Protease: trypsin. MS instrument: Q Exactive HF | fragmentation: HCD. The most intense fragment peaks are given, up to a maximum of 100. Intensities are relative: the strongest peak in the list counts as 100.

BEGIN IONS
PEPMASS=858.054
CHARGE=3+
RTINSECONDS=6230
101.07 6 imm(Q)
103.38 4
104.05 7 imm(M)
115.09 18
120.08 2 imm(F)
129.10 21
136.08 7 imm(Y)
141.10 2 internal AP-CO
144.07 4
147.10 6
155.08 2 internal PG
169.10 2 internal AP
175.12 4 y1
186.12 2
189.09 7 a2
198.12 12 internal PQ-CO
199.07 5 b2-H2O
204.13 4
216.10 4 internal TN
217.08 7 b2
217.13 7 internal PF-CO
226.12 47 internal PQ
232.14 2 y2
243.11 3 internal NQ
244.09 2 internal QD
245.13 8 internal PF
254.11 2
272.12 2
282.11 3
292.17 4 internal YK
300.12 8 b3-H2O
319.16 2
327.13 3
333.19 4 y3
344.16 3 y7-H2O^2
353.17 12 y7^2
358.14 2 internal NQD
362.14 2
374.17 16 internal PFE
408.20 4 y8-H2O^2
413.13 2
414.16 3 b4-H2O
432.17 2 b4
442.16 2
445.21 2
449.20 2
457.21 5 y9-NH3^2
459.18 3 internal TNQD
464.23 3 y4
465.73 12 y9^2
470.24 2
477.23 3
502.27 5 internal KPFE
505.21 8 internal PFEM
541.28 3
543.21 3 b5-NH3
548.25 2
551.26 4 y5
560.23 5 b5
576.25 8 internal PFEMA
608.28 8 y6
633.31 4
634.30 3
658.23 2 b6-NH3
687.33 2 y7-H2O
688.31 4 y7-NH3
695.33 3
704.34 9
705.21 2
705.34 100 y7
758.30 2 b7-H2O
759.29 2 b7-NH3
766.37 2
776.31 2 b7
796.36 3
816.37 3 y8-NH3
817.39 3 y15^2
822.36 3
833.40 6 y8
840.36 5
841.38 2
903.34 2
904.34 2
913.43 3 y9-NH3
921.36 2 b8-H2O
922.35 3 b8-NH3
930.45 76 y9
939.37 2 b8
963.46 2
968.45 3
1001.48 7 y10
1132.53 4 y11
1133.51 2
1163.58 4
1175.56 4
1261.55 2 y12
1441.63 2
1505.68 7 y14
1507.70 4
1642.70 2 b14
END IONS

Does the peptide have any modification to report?
Modifications to report: none.

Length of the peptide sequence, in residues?
A total of 23 residues.

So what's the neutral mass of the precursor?
2571.140 Da, where the mass equals 3 times (m/z − 1.00728).

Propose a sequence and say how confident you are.
DTTNQDTYKPFEMAPQPGSMTGR
Reliability: 0.99

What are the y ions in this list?
y1, y2, y3, y4, y5, y6, y7, y8, y9, y10, y11, y12, y14 and y15.